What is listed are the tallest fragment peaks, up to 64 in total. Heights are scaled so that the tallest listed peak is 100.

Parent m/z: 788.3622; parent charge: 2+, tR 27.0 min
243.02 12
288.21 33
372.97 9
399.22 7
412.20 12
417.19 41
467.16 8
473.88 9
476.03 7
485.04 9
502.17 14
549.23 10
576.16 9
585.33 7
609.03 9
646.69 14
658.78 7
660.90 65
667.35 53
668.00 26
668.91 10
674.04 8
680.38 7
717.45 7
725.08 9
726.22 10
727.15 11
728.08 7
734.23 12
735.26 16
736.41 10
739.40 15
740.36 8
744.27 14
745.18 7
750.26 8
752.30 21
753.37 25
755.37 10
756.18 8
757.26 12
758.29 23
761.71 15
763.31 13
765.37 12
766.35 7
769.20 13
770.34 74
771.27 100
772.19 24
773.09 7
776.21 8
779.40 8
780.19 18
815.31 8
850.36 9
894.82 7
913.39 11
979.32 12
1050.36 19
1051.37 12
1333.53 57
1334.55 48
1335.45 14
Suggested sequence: NQPSVAEN[+0.9840]GEISDSK (50%)
Neutral mass: 1574.710 Da
Peak labels: 243.02 b2 | 399.22 a4 | 549.23 y5 | 667.35 y13²⁺ | 717.45 y7-H2O | 726.22 b7 | 735.26 y7 | 779.40 prec-H2O²⁺ | 850.36 y8 | 979.32 y9 | 1050.36 y10 | 1051.37 y10 13C | 1333.53 y13 | 1334.55 y13 13C

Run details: Digestion was done with trypsin. The experiment used CID for fragmentation. Fragment tolerance: 0.5 m/z.